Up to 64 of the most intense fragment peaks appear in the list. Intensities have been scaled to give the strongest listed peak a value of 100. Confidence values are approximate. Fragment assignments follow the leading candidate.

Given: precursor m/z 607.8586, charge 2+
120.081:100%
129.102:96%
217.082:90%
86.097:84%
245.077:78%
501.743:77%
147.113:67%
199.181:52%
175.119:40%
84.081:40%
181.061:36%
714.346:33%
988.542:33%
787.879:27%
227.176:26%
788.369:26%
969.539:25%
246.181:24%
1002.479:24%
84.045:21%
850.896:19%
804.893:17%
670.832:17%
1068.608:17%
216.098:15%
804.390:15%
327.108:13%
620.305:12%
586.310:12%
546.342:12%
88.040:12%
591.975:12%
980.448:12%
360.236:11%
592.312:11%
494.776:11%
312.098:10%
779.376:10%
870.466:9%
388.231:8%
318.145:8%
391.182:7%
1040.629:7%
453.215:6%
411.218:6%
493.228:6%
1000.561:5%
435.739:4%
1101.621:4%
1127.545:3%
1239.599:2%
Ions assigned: 147.113 = y(1), 246.181 = y(2), 988.542 = y(9), 494.776 = y(9)^2+, 1101.621 = y(10), 227.176 = b(2), 870.466 = b(8), 435.739 = b(8)^2+, 969.539 = b(9), 1068.608 = b(10), 129.102 = y(1)-H2O, 199.181 = a(2), 84.045 = imm. E-H2O, 84.081 = imm. K-NH3, 86.097 = imm. L/I
Peptide matches:
#1 LLAEARESVVK 99%
Elemental formula: C53H95N15O17; Theoretical neutral mass: 1213.7030 Da; Precursor error: -0.3 ppm; Cleavages seen: 5 of 10; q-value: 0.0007; Protein: Transcription elongation factor SPT6 (Supt6h, Q62383); Location: 733-743

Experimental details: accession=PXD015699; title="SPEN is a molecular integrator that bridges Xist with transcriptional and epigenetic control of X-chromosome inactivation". The sample material stems from Mus musculus. The sample: material: nuclear extract; extract: GFP-trap immunoprecipitate. Digestion was done with trypsin. Acquired on Q Exactive HF-X with HCD.